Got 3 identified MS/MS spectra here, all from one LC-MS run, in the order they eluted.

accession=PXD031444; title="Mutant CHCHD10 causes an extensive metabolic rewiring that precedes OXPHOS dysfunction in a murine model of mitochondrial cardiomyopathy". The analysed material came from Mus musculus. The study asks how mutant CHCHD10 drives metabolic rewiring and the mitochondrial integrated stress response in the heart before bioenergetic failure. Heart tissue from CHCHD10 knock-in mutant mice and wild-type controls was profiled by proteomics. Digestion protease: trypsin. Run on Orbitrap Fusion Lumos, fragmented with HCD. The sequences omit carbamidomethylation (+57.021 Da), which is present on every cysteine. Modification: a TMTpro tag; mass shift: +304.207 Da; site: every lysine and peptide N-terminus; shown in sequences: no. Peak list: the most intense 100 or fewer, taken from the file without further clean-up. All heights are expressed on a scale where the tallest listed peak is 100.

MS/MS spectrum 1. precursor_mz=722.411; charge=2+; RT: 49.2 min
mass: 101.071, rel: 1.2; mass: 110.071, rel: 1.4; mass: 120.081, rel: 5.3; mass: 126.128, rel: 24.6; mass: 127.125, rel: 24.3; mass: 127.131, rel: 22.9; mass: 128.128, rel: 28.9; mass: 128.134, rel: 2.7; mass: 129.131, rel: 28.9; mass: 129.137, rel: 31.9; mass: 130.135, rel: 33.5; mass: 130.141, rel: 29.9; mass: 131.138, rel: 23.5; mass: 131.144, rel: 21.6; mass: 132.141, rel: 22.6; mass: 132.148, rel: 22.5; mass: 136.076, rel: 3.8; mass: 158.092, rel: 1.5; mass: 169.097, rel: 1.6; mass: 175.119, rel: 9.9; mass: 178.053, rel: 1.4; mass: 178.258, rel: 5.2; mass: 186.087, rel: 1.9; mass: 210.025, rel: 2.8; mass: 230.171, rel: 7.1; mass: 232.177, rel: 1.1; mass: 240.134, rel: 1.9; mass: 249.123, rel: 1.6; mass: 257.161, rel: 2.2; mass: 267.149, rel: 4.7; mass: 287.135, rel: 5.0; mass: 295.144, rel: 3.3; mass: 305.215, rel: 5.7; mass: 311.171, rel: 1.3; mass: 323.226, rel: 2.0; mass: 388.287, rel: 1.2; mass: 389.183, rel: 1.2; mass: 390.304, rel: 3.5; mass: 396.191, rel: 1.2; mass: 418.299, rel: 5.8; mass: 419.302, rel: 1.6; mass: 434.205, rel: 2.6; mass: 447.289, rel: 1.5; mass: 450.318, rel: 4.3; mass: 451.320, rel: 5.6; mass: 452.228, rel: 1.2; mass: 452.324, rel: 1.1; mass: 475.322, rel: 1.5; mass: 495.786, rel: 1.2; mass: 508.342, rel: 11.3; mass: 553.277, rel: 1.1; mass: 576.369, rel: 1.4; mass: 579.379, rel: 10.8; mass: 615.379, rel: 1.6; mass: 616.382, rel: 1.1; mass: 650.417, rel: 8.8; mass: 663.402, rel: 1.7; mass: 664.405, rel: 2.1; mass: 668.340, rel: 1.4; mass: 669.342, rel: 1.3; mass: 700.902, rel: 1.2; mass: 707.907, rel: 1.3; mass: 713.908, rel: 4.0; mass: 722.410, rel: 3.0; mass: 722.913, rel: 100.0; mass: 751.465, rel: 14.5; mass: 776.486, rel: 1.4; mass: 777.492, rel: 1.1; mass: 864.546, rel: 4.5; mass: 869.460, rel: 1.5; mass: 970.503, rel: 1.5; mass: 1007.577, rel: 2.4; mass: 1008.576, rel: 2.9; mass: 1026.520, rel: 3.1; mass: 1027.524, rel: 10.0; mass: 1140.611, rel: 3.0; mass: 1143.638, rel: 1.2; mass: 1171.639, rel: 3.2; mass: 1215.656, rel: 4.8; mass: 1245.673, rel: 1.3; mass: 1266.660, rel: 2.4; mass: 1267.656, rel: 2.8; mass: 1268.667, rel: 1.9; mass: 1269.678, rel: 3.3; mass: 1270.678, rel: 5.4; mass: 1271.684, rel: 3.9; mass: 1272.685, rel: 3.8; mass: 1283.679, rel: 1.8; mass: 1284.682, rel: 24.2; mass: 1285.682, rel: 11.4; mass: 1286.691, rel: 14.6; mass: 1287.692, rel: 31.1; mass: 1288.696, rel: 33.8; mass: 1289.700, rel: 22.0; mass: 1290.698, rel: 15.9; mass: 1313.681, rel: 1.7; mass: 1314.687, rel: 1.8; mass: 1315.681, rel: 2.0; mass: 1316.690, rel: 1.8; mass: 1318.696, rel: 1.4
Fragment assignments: y1 at 175.119; y6 at 668.340; y10 at 1026.520; b1 at 418.299; b2 at 475.322; b3 at 576.369; b4 at 663.402; b5 at 776.486; b8 at 1007.577; y1-NH3 at 158.092; y2-NH3 at 257.161; a1 at 390.304; parent^2 at 722.410; Imm-Y at 136.076; intact tag at 305.215; tag reporter at 126.128; tag reporter at 127.125; tag reporter at 127.131; tag reporter at 128.128; tag reporter at 128.134; tag reporter at 129.131; tag reporter at 129.137; tag reporter at 130.135; tag reporter at 130.141; tag reporter at 131.138; tag reporter at 131.144; tag reporter at 132.141; tag reporter at 132.148; b1 13C at 419.302; b5 13C at 777.492; b8 13C at 1008.576
Ranked matches:
1. LGTSLSSGYVR (0.90)
PTMs: only the fixed ones | Bonds covered: 7 of 10 | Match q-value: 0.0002 | Organism: Mus musculus | Neutral mass: 1442.807 Da

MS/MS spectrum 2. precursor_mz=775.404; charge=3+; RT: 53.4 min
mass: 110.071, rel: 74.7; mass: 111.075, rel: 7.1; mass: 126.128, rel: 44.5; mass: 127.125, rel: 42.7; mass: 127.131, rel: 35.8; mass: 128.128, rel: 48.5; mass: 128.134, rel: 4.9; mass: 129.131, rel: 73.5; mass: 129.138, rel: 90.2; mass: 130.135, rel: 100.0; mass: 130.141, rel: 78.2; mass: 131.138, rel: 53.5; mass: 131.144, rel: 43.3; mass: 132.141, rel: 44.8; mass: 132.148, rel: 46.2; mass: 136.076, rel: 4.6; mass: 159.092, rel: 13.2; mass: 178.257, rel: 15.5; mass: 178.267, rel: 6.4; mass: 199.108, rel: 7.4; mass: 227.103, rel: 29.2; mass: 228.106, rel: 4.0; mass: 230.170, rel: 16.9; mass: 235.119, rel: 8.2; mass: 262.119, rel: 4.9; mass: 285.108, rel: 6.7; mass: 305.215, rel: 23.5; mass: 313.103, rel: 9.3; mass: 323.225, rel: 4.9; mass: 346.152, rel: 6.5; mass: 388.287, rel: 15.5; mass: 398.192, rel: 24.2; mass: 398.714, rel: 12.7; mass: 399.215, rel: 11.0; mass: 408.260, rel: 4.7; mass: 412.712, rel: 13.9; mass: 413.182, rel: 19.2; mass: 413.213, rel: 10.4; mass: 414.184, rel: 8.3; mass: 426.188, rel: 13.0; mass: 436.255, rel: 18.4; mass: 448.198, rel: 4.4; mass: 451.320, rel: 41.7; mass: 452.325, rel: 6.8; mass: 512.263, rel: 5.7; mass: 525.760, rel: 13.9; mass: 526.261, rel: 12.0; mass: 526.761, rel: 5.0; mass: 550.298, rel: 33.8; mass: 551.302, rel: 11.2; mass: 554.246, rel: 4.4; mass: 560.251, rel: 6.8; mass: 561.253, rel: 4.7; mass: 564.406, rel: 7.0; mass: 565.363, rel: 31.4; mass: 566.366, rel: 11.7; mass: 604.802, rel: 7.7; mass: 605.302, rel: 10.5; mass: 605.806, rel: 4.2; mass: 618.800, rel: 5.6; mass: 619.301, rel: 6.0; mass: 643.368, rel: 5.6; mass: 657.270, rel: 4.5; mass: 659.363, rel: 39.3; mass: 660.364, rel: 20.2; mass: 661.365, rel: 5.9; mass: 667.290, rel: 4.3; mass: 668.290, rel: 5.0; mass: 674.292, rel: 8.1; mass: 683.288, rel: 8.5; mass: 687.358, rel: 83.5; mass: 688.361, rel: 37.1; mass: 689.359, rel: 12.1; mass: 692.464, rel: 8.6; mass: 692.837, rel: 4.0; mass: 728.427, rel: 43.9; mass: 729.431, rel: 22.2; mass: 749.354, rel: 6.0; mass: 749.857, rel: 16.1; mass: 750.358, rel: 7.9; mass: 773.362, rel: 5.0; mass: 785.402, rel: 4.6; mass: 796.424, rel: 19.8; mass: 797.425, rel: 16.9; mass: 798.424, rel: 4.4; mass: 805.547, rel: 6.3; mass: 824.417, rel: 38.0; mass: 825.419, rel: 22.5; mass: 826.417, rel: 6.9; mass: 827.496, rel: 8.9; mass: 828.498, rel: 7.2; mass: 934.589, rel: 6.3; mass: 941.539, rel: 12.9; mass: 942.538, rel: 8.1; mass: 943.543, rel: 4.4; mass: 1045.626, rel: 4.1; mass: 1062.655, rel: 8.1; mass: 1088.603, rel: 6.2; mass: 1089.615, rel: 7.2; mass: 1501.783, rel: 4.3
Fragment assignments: y1 at 451.320; y2 at 565.363; y3 at 728.427; y4 at 827.496; y5 at 941.539; y6 at 1088.603; b1 at 436.255; b2 at 550.298; b3 at 687.358; b4 at 824.417; b4^2 at 412.712; b6^2 at 525.760; b7^2 at 618.800; b9^2 at 749.354; a1 at 408.260; a3 at 659.363; a4 at 796.424; internal PE-CO at 199.108; internal PE at 227.103; internal HP at 235.119; internal FN at 262.119; internal PEW at 413.182; internal WFN at 448.198; internal PEWF at 560.251; internal PEWFN at 674.292; internal PEWFNV at 773.362; Imm-H at 110.071; Imm-Y at 136.076; Imm-W at 159.092; intact tag at 305.215; tag reporter at 126.128; tag reporter at 127.125; tag reporter at 127.131; tag reporter at 128.128; tag reporter at 128.134; tag reporter at 129.131; tag reporter at 129.138; tag reporter at 130.135; tag reporter at 130.141; tag reporter at 131.138; tag reporter at 131.144; tag reporter at 132.141; tag reporter at 132.148; Imm-H 13C at 111.075; internal PE 13C at 228.106; b4^2 13C at 413.213; internal PEW 13C at 414.184; y1 13C at 452.325; b6^2 13C at 526.261; b6^2 13C2 at 526.761; b2 13C at 551.302; internal PEWF 13C at 561.253; y2 13C at 566.366; b7^2 13C at 619.301; a3 13C at 660.364; a3 13C2 at 661.365; b3 13C at 688.361; b3 13C2 at 689.359; y3 13C at 729.431; a4 13C at 797.425; a4 13C2 at 798.424; b4 13C at 825.419; b4 13C2 at 826.417; y4 13C at 828.498; y5 13C at 942.538; y5 13C2 at 943.543; y6 13C at 1089.615
Ranked matches:
1. MNHHPEWFNVYNK (0.99)
PTMs: only the fixed ones | Bonds covered: 11 of 12 | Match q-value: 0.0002 | Organism: Mus musculus | Neutral mass: 2323.190 Da

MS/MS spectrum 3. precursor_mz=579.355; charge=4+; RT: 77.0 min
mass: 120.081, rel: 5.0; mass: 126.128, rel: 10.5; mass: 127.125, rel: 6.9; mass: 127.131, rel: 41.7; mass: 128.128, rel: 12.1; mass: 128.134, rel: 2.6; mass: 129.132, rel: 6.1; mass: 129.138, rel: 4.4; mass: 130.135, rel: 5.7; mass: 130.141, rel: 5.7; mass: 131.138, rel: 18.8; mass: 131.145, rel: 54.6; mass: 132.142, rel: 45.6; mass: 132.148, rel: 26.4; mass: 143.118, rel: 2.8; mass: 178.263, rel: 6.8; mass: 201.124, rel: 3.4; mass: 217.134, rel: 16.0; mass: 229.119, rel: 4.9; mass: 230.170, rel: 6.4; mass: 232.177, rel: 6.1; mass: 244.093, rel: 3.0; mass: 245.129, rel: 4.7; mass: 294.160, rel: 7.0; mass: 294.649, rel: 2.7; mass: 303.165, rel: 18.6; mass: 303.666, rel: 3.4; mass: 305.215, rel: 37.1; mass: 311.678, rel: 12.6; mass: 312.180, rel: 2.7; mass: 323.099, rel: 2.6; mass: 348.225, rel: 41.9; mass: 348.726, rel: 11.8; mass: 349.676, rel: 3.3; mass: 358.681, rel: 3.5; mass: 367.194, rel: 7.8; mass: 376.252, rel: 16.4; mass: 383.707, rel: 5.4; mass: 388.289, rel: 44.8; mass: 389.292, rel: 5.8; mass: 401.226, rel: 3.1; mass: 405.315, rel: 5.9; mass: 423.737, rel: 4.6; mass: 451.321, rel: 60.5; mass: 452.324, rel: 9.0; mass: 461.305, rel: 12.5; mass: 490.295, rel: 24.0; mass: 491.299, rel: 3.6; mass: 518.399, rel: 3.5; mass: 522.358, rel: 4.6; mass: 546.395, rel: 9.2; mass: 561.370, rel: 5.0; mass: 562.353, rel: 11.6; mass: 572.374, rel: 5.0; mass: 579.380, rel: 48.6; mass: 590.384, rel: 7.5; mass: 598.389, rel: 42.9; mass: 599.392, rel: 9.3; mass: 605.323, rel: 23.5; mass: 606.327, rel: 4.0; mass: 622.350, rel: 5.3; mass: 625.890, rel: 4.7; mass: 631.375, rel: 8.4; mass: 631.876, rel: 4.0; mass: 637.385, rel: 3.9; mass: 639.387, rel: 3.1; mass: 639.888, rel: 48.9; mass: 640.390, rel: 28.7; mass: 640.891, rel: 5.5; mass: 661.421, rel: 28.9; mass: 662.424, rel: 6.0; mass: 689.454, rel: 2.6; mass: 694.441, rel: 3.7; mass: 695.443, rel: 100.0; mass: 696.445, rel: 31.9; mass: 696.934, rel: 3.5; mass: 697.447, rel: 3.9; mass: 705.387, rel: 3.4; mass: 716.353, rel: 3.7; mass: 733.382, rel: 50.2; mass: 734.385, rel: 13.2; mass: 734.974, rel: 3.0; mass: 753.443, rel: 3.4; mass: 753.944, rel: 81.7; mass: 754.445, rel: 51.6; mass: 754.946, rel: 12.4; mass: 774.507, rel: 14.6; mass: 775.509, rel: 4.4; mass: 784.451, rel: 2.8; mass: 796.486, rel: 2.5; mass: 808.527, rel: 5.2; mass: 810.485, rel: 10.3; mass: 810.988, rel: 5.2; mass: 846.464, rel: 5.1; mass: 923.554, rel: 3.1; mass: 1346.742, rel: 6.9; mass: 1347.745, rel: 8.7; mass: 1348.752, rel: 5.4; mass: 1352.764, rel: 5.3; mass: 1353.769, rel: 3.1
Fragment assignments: y1 at 451.321; y2 at 598.389; y3 at 695.443; y3^2 at 348.225; y4 at 808.527; y5 at 923.554; y7^2 at 734.974; b1 at 376.252; b2 at 490.295; b3 at 605.323; b4 at 733.382; b5 at 846.464; b6^2 at 639.888; b8^2 at 753.944; b9^2 at 810.485; b4-NH3 at 716.353; b6-NH3^2 at 631.375; a4 at 705.387; internal ID-CO at 201.124; internal PF-CO at 217.134; internal ID at 229.119; internal DQ at 244.093; internal PF at 245.129; internal LK-CO at 518.399; internal LK at 546.395; internal KID at 661.421; internal LKID at 774.507; Imm-F at 120.081; intact tag at 305.215; tag reporter at 126.128; tag reporter at 127.125; tag reporter at 127.131; tag reporter at 128.128; tag reporter at 128.134; tag reporter at 129.132; tag reporter at 129.138; tag reporter at 130.135; tag reporter at 130.141; tag reporter at 131.138; tag reporter at 131.145; tag reporter at 132.142; tag reporter at 132.148; y3^2 13C at 348.726; y1 13C at 452.324; b2 13C at 491.299; y2 13C at 599.392; b3 13C at 606.327; b6-NH3^2 13C at 631.876; b6^2 13C at 640.390; b6^2 13C2 at 640.891; internal KID 13C at 662.424; y3 13C at 696.445; y3 13C2 at 697.447; b4 13C at 734.385; b8^2 13C at 754.445; b8^2 13C2 at 754.946; internal LKID 13C at 775.509; b9^2 13C at 810.988
Ranked matches:
1. ANDQLKIDIPFK (0.99)
PTMs: only the fixed ones | Bonds covered: 11 of 11 | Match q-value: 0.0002 | Organism: Mus musculus | Neutral mass: 2313.391 Da